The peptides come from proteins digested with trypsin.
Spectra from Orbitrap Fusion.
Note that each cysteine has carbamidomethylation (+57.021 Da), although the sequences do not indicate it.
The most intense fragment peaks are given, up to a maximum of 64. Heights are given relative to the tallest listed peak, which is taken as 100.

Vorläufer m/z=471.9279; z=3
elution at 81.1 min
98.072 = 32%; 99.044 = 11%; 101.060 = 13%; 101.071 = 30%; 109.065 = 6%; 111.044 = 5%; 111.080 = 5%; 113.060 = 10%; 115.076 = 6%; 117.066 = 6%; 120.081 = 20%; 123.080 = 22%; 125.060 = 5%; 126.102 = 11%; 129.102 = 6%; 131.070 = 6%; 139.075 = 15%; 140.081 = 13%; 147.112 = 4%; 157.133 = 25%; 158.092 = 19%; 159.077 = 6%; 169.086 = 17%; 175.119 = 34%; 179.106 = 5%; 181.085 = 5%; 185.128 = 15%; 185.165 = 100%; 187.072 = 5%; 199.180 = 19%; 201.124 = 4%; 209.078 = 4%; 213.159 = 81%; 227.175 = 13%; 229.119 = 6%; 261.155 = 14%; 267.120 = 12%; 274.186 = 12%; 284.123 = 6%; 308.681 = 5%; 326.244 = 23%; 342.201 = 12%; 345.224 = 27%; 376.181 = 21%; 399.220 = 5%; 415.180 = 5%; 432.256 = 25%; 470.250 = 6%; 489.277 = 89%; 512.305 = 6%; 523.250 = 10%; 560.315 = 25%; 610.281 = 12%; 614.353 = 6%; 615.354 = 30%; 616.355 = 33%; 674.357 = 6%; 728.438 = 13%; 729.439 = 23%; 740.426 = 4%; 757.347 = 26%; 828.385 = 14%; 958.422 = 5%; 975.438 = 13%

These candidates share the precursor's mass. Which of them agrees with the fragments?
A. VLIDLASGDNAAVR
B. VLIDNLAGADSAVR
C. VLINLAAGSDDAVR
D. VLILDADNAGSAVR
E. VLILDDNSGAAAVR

D, which is VLILDADNAGSAVR.

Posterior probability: 99%
Fragment assignments:
185.165  a2
489.277  y5
213.159  b2
175.119  y1
345.224  y3
560.315  y6
432.256  y4
326.244  b3
199.180  int. LI-CO
158.092  y1-NH3
227.175  int. LI
342.201  int. ILD
274.186  y2
229.119  int. LD
159.077  int. SA
674.357  y7
187.072  int. DA
415.180  int. LDAD
958.422  y10-NH3
201.124  int. LD-CO